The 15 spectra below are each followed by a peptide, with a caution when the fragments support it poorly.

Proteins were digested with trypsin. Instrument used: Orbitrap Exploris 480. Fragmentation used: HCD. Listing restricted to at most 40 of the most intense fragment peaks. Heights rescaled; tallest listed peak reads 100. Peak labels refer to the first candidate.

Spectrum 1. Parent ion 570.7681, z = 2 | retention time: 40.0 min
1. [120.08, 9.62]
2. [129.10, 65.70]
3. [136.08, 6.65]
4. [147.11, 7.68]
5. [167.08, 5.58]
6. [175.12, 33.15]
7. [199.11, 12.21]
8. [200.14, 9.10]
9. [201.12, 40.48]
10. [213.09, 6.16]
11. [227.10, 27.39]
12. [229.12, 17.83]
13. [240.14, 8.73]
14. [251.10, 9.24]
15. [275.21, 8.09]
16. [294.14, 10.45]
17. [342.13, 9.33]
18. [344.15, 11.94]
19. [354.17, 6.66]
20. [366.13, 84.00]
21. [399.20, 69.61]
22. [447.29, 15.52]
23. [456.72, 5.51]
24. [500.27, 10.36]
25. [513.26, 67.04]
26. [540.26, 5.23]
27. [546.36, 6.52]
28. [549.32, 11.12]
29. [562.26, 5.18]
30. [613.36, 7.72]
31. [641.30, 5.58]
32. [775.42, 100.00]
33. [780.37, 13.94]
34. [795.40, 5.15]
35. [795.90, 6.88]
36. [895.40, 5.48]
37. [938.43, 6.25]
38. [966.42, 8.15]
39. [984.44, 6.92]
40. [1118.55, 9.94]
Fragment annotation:
mz,ion
399.20,y(6)²⁺
513.26,y(8)²⁺
201.12,a(2)
175.12,y(1)
229.12,b(2)
780.37,y(6)-NH3
344.15,b(3)
549.32,y(4)
120.08,immonium F
966.42,b(8)
938.43,a(8)
456.72,y(7)²⁺
895.40,y(7)-NH3
562.26,precursor-NH3²⁺
Likeliest peptide: DLDPEVFQR and a sodium ion in place of a proton (+21.982 Da), position not fixed by the fragments
Assignment confidence: highly likely

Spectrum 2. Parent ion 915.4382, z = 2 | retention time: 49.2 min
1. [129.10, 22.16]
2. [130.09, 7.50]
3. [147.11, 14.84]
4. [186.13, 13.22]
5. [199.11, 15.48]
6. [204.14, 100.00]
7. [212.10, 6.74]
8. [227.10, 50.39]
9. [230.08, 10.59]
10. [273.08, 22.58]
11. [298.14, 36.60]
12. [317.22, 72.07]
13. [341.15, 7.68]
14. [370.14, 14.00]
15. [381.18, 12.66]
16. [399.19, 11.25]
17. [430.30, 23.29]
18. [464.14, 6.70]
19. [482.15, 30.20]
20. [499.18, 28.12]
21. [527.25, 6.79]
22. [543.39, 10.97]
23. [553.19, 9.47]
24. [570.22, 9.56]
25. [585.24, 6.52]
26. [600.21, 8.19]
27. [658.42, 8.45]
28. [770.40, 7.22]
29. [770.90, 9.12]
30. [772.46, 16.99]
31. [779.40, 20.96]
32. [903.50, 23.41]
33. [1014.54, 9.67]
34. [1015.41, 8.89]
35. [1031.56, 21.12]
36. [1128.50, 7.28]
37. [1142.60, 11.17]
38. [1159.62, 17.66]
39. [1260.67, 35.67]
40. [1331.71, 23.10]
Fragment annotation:
mz,ion
204.14,y(2)
317.22,y(3)
227.10,int(PE)
298.14,int(PEA)
1260.67,y(11)
482.15,b(4)-NH3
499.18,b(4)
903.50,y(8)
430.30,y(4)
1331.71,y(12)
273.08,b(2)
129.10,y(1)-H2O
1031.56,y(9)
779.40,y(14)²⁺
1159.62,y(10)
772.46,y(7)
199.11,int(PE-CO)
147.11,y(1)
370.14,b(3)
186.13,y(2)-H2O
399.19,int(PEAT)
1142.60,y(10)-NH3
543.39,y(5)
230.08,int(ND)
1014.54,y(9)-NH3
570.22,b(5)
553.19,b(5)-NH3
770.90,y(14)-NH3²⁺
658.42,y(6)
341.15,int(NPE)
130.09,y(1)-NH3
770.40,y(14)-H2O²⁺
527.25,int(PEATQ)
212.10,int(NP)
Likeliest peptide: [Carbamyl]-DNPEATQQMNDLIIGK
Assignment confidence: more likely than not

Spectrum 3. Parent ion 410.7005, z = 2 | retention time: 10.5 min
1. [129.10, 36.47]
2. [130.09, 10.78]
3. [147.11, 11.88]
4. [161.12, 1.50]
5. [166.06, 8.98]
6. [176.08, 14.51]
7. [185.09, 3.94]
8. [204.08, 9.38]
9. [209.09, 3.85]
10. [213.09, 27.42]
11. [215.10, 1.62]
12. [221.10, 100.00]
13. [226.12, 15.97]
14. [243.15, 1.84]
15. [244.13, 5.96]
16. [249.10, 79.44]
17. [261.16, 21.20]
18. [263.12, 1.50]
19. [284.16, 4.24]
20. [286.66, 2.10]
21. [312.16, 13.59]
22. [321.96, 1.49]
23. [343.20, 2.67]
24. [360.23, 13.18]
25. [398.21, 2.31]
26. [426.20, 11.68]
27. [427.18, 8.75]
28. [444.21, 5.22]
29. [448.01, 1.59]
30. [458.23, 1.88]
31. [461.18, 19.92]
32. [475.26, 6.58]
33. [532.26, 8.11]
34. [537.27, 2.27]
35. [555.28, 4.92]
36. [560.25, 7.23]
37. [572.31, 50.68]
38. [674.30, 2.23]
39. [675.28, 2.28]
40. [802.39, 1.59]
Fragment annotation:
mz,ion
221.10,a(2)
249.10,b(2)
572.31,y(5)
129.10,y(1)-H2O
213.09,int(PD)
261.16,y(2)
461.18,b(4)
312.16,int(PDV)
360.23,y(3)
147.11,y(1)
426.20,int(PDVN)
130.09,y(1)-NH3
532.26,a(5)
560.25,b(5)
475.26,y(4)
244.13,y(2)-NH3
555.28,y(5)-NH3
185.09,int(PD-CO)
343.20,y(3)-NH3
674.30,b(6)
286.66,y(5)²⁺
458.23,y(4)-NH3
243.15,y(2)-H2O
215.10,int(DV)
Likeliest peptide: [Glu->pyro-Glu]-EHPDVNK
Assignment confidence: more likely than not

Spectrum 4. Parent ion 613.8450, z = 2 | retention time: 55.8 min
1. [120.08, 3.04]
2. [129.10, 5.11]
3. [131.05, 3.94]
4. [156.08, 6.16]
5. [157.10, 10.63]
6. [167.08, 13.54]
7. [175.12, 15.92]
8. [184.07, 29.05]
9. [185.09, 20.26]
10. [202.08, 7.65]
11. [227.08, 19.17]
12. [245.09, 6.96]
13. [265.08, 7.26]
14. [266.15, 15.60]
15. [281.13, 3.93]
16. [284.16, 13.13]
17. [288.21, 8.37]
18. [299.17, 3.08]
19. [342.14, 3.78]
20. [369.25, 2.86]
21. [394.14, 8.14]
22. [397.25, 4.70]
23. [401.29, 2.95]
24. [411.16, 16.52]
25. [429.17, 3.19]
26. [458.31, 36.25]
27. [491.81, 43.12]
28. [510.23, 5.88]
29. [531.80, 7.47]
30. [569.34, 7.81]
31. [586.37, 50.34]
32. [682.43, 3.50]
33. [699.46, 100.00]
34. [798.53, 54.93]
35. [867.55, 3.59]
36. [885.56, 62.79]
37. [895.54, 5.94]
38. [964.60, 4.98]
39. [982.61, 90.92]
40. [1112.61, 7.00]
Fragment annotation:
mz,ion
699.46,y(6)
982.61,y(9)
885.56,y(8)
798.53,y(7)
586.37,y(5)
491.81,y(9)²⁺
458.31,y(4)
185.09,int(PS)
227.08,b(2)-H2O
411.16,b(4)-H2O
175.12,y(1)
266.15,int(PSV-H2O)
167.08,int(PS-H2O)
284.16,int(PSV)
157.10,int(PS-CO)
288.21,y(2)
569.34,y(5)-NH3
245.09,b(2)
510.23,b(5)-H2O
964.60,y(9)-H2O
397.25,int(PSVL)
131.05,b(1)
342.14,b(3)
867.55,y(8)-H2O
682.43,y(6)-NH3
429.17,b(4)
299.17,int(LQG)
401.29,y(3)
Likeliest peptide: [Carbamyl]-SNPSVLQGLLR
Assignment confidence: highly likely

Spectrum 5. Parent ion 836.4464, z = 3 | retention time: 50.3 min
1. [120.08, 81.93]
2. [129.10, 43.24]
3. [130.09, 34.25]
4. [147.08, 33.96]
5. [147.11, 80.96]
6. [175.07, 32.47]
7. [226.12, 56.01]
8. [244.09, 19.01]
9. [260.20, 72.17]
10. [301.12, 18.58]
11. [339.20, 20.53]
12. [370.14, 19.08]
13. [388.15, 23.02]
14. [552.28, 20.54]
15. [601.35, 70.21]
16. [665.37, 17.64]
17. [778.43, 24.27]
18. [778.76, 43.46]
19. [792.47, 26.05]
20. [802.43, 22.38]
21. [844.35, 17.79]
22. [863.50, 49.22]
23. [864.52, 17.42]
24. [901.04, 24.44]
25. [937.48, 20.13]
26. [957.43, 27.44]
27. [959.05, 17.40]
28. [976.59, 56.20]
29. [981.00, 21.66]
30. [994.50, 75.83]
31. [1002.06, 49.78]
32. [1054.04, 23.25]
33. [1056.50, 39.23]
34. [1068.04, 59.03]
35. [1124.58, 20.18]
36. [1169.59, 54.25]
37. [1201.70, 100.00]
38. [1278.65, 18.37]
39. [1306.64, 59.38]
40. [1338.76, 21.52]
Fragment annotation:
mz,ion
1201.70,y(11)
120.08,immonium F
147.11,y(1)
994.50,b(20)²⁺
260.20,y(2)
601.35,y(11)²⁺
1306.64,b(13)
1068.04,b(21)²⁺
976.59,y(9)
226.12,int(PQ)
1169.59,b(12)
1002.06,y(18)²⁺
863.50,y(8)
778.76,y(22)³⁺ isotope
129.10,y(1)-H2O
1056.50,b(11)
130.09,y(1)-NH3
147.08,a(2)
175.07,b(2)
957.43,b(10)
792.47,y(7)
901.04,y(16)²⁺
778.43,y(22)³⁺
388.15,b(5)-H2O
1338.76,y(12)
339.20,int(PQL)
1124.58,b(22)²⁺
937.48,b(19)²⁺
244.09,b(3)-H2O
301.12,b(4)-H2O
1278.65,a(13)
844.35,b(9)
Likeliest peptide: SSSGSVSDHLVLHPQLATGNFIIK
Assignment confidence: almost certain

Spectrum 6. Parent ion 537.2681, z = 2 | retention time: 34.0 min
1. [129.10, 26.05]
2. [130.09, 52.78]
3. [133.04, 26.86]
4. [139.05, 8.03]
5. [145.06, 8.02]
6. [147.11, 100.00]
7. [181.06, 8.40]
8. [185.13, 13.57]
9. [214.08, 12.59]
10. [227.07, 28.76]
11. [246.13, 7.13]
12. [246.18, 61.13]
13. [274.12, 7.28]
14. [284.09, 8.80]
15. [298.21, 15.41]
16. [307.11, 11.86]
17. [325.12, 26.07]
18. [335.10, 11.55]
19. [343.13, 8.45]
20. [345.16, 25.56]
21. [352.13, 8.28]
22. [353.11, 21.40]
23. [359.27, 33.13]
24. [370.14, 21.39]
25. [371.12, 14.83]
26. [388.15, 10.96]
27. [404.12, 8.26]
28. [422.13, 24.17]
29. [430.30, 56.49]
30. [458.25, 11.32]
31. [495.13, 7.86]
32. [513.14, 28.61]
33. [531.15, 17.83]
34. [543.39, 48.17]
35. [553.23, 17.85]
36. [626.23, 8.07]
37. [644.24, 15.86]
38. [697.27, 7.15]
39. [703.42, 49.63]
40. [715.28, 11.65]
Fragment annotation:
mz,ion
147.11,y(1)
246.18,y(2)
430.30,y(4)
130.09,y(1)-NH3
703.42,y(6)
543.39,y(5)
359.27,y(3)
227.07,b(2)-H2O
513.14,b(5)-H2O
133.04,immonium C(cam)
129.10,y(1)-H2O
345.16,int(C[Carbamidomethyl]LA)
353.11,b(4)-H2O
531.15,b(5)
644.24,b(6)
298.21,int(LAL)
371.12,b(4)
185.13,int(LA)
715.28,b(7)
458.25,int(C[Carbamidomethyl]LAL)
284.09,b(3)-H2O
343.13,a(4)
626.23,b(6)-H2O
274.12,int(C[Carbamidomethyl]L)
697.27,b(7)-H2O
246.13,int(C[Carbamidomethyl]L-CO)
Likeliest peptide: EDGS[Dehydrated]C[Carbamidomethyl]LALVK
Assignment confidence: less likely
Next best: ED[Dehydrated]GSC[Carbamidomethyl]LALVK, less likely; E[Dehydrated]DGSC[Carbamidomethyl]LALVK, less likely

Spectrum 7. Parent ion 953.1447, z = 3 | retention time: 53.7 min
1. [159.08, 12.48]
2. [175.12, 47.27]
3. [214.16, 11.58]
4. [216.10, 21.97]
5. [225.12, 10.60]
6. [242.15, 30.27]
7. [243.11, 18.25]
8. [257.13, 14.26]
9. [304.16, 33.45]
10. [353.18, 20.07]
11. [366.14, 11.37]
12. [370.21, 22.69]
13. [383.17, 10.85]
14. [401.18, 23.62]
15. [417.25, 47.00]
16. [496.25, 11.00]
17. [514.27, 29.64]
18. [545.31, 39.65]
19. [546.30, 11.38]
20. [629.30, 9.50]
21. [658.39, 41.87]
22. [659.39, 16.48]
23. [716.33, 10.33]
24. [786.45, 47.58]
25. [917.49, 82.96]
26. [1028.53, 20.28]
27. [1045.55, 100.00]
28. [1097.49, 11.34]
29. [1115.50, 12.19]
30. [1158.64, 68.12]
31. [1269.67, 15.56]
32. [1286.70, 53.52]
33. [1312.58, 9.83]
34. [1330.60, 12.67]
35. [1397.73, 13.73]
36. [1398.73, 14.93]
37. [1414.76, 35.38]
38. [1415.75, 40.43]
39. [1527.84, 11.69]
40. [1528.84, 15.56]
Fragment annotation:
mz,ion
1045.55,y(8)
917.49,y(7)
1158.64,y(9)
1286.70,y(10)
786.45,y(6)
175.12,y(1)
417.25,y(3)
658.39,y(5)
1415.75,y(11) isotope
545.31,y(4)
1414.76,y(11)
304.16,y(2)
242.15,int(QL)
514.27,b(6)
401.18,b(5)
370.21,int(QLQ)
216.10,b(3)
1028.53,y(8)-NH3
243.11,int(GGQ)
1269.67,y(10)-NH3
1528.84,y(12) isotope
1398.73,y(11)-NH3 isotope
257.13,int(QQ)
1397.73,y(11)-NH3
1330.60,b(15)
159.08,b(2)
1115.50,b(13)
1527.84,y(12)
214.16,int(QL-CO)
1097.49,b(13)-H2O
496.25,b(6)-H2O
383.17,b(5)-H2O
716.33,b(8)
1312.58,b(15)-H2O
629.30,b(7)
Likeliest peptide: SAGGQLN[Deamidated]SSGPSASQLQQLQMQLQLER
Assignment confidence: almost certain

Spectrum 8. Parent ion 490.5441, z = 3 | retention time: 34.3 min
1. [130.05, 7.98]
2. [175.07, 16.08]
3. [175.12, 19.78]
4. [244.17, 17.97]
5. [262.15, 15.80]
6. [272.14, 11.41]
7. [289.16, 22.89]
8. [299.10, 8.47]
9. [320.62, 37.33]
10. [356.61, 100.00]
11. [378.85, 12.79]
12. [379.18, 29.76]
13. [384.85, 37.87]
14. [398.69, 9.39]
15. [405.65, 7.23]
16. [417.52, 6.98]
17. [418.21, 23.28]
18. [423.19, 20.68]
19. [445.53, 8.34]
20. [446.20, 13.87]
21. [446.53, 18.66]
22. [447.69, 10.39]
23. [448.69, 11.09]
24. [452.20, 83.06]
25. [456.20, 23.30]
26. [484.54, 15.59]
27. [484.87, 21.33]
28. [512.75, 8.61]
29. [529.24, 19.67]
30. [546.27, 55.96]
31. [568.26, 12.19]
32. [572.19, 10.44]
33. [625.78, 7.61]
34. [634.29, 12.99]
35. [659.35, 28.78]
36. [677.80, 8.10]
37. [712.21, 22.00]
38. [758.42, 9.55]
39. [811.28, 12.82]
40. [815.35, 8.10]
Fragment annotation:
mz,ion
452.20,y(11)³⁺
546.27,y(4)
384.85,y(9)³⁺
659.35,y(5)
456.20,y(7)²⁺
418.21,y(3)
289.16,y(2)
712.21,b(6)
484.87,precursor-NH3³⁺
423.19,y(10)³⁺
175.12,y(1)
529.24,y(4)-NH3
175.07,a(2)
484.54,precursor-H2O³⁺
634.29,y(10)²⁺
811.28,b(7)
568.26,y(9)-NH3²⁺
272.14,y(2)-NH3
447.69,y(7)-NH3²⁺
758.42,y(6)
512.75,y(8)²⁺
677.80,y(11)²⁺
625.78,y(10)-NH3²⁺
Likeliest peptide: DSDQLDVIQENR plus a calcium ion in place of two protons (+37.947 Da), site not determined
Assignment confidence: highly likely

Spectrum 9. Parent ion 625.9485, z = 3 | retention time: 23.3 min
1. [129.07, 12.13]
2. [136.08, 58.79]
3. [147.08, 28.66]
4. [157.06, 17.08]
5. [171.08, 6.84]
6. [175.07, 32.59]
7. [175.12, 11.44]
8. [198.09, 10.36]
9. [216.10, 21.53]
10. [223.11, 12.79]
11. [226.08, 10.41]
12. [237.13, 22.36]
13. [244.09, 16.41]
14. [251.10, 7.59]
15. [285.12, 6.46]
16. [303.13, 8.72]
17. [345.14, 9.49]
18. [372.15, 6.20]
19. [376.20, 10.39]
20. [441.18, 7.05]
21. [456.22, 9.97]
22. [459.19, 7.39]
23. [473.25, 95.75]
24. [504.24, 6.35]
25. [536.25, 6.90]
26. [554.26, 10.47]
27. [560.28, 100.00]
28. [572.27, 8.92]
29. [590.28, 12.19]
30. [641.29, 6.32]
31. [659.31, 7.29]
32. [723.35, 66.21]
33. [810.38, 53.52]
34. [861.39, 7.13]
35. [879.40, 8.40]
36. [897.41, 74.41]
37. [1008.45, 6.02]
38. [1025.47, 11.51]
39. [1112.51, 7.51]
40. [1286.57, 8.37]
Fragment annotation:
mz,ion
560.28,y(5)
473.25,y(4)
897.41,y(8)
723.35,y(6)
136.08,immonium Y
810.38,y(7)
175.07,b(2)
147.08,a(2)
237.13,y(4)²⁺
216.10,int(SQ)
157.06,b(2)-H2O
244.09,b(3)-H2O
223.11,int(SY-CO)
590.28,b(7)
1025.47,y(9)
175.12,y(1)
376.20,y(3)
198.09,int(SQ-H2O)
456.22,y(4)-NH3
345.14,b(4)-H2O
572.27,b(7)-H2O
303.13,int(SSQ)
879.40,y(8)-H2O
1286.57,y(12)
251.10,int(SY)
1112.51,y(10)
459.19,b(6)-H2O
659.31,b(8)-H2O
285.12,int(SSQ-H2O)
504.24,y(9)-H2O²⁺
1008.45,y(9)-NH3
Likeliest peptide: SSSTGGLSSSQSSYSPSNR
Assignment confidence: almost certain

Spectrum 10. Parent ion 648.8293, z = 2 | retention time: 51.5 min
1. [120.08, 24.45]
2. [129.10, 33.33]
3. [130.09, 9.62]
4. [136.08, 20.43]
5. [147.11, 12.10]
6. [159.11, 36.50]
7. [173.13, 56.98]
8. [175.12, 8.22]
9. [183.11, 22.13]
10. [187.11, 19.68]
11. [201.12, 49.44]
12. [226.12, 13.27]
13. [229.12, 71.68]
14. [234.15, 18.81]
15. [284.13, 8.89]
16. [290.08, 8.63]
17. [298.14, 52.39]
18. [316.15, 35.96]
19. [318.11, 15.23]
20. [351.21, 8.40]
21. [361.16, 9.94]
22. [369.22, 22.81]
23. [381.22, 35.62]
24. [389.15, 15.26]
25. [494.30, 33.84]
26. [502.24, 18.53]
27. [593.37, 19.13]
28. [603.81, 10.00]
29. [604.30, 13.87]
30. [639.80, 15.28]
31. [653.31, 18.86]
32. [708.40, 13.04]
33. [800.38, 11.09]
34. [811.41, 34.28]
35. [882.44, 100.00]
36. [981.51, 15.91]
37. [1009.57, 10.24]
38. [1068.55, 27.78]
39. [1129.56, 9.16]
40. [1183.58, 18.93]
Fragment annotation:
mz,ion
882.44,y(8)
229.12,b(2)
298.14,b(3)-H2O
201.12,a(2)
159.11,int(SV-CO)
316.15,b(3)
381.22,y(3)
811.41,y(7)
494.30,y(4)
129.10,y(1)-H2O
1068.55,y(10)
120.08,immonium F
187.11,int(SV)
593.37,y(5)
1183.58,y(11)
234.15,y(2)
981.51,y(9)
389.15,int(VACD)
318.11,int(CDV)
708.40,y(6)
147.11,y(1)
361.16,int(SVAC)
130.09,y(1)-NH3
290.08,int(ACD)
Likeliest peptide: LDSVACDVLFSK
Assignment confidence: almost certain

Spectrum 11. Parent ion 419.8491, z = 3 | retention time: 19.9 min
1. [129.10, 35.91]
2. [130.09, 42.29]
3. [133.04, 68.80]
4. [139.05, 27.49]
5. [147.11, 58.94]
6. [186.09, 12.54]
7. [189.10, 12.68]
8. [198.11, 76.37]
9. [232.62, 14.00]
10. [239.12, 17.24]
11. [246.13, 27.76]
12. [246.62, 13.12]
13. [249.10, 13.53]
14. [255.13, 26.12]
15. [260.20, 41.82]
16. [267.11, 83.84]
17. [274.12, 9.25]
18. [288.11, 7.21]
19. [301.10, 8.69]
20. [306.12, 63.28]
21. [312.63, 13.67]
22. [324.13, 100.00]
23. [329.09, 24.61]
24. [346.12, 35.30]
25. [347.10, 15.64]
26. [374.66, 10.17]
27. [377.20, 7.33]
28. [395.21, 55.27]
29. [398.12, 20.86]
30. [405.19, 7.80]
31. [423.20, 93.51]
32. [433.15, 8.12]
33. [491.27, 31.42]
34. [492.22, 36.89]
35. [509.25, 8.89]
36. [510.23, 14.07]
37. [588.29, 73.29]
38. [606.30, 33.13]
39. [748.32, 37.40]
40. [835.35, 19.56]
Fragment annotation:
mz,ion
324.13,b(3)
423.20,b(4)
267.11,b(2)
588.29,y(5)
133.04,immonium C(cam)
306.12,b(3)-H2O
147.11,y(1)
395.21,a(4)
130.09,y(1)-NH3
260.20,y(2)
748.32,y(6)
492.22,b(5)-H2O
129.10,y(1)-H2O
491.27,y(4)
246.13,int(C[Carbamidomethyl]L-CO)
329.09,int(C[Carbamidomethyl]D[Dehydrated]A)
835.35,y(7)
239.12,a(2)
510.23,b(5)
249.10,b(2)-H2O
246.62,b(5)-H2O²⁺
374.66,y(6)²⁺
274.12,int(C[Carbamidomethyl]L)
405.19,b(4)-H2O
Likeliest peptide: HEGVSC[Carbamidomethyl]D[Dehydrated]AC[Carbamidomethyl]LK
Assignment confidence: highly likely

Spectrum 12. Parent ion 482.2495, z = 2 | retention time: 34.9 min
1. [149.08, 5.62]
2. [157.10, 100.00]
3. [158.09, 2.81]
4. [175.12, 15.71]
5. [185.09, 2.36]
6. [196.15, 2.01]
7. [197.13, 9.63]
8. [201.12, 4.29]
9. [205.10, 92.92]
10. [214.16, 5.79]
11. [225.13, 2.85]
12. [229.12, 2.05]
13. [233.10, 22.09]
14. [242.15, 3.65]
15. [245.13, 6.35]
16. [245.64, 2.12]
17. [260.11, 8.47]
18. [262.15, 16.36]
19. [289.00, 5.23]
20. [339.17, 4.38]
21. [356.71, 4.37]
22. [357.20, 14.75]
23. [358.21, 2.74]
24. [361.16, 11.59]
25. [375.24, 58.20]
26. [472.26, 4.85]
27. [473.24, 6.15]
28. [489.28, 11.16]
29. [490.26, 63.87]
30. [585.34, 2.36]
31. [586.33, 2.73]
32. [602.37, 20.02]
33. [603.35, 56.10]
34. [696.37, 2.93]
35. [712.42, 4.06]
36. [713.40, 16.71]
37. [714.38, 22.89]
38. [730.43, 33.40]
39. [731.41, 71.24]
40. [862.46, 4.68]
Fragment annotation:
mz,ion
205.10,a(2)
731.41,y(6)
490.26,y(4)
375.24,y(3)
603.35,y(5)
714.38,y(6)-NH3
233.10,b(2)
713.40,y(6)-H2O
262.15,y(2)
175.12,y(1)
357.20,y(6)-H2O²⁺
361.16,b(3)
260.11,int(MQ)
245.13,y(2)-NH3
214.16,int(QL-CO)
472.26,y(4)-H2O
862.46,y(7)
201.12,int(LS)
242.15,int(QL)
158.09,y(1)-NH3
358.21,y(3)-NH3
586.33,y(5)-NH3
585.34,y(5)-H2O
245.64,y(4)²⁺
229.12,int(LN[Deamidated])
Likeliest peptide: TMQLN[Deamidated]LSR
Assignment confidence: almost certain

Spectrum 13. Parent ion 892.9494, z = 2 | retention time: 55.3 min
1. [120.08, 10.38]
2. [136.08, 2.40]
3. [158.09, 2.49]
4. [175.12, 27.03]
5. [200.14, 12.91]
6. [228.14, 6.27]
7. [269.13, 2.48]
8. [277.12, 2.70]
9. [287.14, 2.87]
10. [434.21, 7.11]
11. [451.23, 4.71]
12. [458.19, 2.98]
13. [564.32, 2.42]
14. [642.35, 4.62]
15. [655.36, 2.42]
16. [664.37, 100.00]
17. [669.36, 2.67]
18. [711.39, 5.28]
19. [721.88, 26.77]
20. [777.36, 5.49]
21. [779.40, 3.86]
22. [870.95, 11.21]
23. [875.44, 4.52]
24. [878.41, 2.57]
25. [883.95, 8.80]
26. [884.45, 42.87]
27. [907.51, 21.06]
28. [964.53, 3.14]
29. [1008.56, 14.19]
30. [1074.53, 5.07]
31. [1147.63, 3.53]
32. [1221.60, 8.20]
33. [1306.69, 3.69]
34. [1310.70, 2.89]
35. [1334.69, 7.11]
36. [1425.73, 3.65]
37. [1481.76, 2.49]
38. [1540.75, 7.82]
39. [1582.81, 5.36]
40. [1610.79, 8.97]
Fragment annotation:
mz,ion
664.37,y(10)²⁺
884.45,precursor-NH3²⁺
175.12,y(1)
721.88,y(11)²⁺
907.51,y(7)
1008.56,y(8)
200.14,a(2)
120.08,immonium F
1610.79,b(13)
883.95,precursor-H2O²⁺
1221.60,b(10)
1540.75,y(12)-NH3
434.21,y(3)-NH3
1334.69,b(11)
228.14,b(2)
777.36,b(6)
1582.81,a(13)
711.39,y(5)
1074.53,b(9)
451.23,y(3)
779.40,y(12)²⁺
1306.69,a(11)
1425.73,y(11)-NH3
1147.63,y(9)-NH3
458.19,b(4)
1310.70,y(10)-NH3
287.14,y(2)-NH3
277.12,int(FE)
878.41,b(7)
1481.76,b(12)
158.09,y(1)-NH3
655.36,y(10)-H2O²⁺
564.32,y(4)
136.08,immonium Y
Likeliest peptide: NLDDYRTPVFIFER
Assignment confidence: almost certain

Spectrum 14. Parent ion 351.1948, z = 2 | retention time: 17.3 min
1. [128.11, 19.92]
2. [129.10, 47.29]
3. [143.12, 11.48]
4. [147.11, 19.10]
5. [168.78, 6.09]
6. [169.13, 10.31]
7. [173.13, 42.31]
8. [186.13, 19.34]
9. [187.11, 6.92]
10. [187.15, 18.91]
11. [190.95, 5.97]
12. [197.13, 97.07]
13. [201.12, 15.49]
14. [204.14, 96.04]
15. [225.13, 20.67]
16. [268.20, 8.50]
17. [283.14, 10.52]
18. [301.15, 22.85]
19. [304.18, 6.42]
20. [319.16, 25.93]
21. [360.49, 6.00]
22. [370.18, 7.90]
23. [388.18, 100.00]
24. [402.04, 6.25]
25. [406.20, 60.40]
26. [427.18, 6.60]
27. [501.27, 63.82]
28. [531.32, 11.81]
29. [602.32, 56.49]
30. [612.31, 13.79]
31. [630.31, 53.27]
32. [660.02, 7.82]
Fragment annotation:
mz,ion
388.18,y(4)
204.14,y(2)
501.27,y(5)
602.32,y(6)
129.10,y(1)-H2O
173.13,a(2)
319.16,y(3)
301.15,y(3)-H2O
186.13,y(2)-H2O
147.11,y(1)
201.12,b(2)
370.18,y(4)-H2O
187.11,y(2)-NH3
Likeliest peptide: VTIS[Dehydrated]DGK
Assignment confidence: about even
Next best: VTISD[Dehydrated]GK, less likely

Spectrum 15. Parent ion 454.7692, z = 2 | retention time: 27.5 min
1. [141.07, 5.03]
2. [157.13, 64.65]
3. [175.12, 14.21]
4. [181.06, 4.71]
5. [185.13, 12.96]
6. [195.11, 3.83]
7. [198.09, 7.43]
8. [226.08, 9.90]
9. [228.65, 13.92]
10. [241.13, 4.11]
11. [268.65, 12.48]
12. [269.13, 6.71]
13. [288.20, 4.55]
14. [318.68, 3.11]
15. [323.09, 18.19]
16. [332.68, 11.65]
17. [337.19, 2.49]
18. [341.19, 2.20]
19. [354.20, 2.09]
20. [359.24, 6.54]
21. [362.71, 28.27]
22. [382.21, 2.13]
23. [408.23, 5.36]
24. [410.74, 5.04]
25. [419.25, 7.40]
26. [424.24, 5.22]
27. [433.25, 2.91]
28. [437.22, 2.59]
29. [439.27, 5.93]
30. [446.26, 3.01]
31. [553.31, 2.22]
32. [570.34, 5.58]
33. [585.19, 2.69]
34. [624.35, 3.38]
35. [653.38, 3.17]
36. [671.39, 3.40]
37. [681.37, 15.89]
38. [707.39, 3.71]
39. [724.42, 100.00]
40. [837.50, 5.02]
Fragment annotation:
mz,ion
724.42,y(7)
157.13,a(2)
362.71,y(7)²⁺
175.12,y(1)
228.65,y(4)²⁺
185.13,b(2)
198.09,int(T[Dehydrated]N)
419.25,y(8)²⁺
269.13,int(AT[Dehydrated]N)
359.24,y(3)
439.27,y(4)-NH3
570.34,y(5)
410.74,y(8)-NH3²⁺
837.50,y(8)
288.20,y(2)
707.39,y(7)-NH3
653.38,y(6)
318.68,y(6)-NH3²⁺
446.26,precursor-NH3²⁺
553.31,y(5)-NH3
382.21,int(LAT[Dehydrated]N)
354.20,y(7)-NH3²⁺
Likeliest peptide: ALAT[Dehydrated]NPALR
Assignment confidence: more likely than not